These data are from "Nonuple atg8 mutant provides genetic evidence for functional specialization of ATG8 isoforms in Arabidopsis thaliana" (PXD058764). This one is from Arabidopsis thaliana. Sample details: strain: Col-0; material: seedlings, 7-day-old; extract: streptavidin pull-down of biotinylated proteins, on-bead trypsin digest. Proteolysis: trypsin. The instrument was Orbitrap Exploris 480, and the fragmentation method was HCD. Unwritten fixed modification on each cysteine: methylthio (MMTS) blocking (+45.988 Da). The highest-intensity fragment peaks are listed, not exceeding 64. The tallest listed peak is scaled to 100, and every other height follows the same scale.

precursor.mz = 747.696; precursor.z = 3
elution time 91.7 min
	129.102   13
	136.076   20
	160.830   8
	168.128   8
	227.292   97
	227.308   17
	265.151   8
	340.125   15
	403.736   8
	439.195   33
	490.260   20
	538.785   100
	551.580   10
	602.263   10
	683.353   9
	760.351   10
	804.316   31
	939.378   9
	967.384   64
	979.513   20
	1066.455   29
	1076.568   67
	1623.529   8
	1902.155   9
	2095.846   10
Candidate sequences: {"DSHVYSDYVVPPSYDSLLGK": 0.90}
Observed mass: 2240.066 Da
Specificity: one end was not made by the enzyme
Order taken from the database: D1-H3, S6-D7, P12-K20
What each peak is:
* 129.102 = y1-H2O
* 136.076 = immonium Y
* 340.125 = b3
* 439.195 = b4
* 490.260 = y9++
* 538.785 = y10++
* 602.263 = b5
* 804.316 = b7
* 967.384 = b8
* 979.513 = y9
* 1066.455 = b9
* 1076.568 = y10